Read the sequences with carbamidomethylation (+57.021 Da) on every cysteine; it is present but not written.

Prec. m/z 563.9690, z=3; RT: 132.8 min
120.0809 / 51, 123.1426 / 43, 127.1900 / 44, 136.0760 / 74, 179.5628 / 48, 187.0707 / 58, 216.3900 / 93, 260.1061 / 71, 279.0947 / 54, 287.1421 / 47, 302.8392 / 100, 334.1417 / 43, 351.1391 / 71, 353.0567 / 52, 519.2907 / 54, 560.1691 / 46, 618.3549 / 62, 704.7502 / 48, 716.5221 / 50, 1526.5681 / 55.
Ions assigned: 519.2907 y4, 618.3549 y5
First choice: MTGPVTVGETVVMQIK - 0.60
Neutral mass: 1688.885 Da

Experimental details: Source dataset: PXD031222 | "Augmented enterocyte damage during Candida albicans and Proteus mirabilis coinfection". Organisms in this study: Candida albicans and Proteus mirabilis HI4320. Experimental condition: strain: HI4320; medium: KBM cell culture medium; treatment: none (unconditioned medium); time: 5 h. The digest was prepared with trypsin. The instrument used was Q Exactive HF.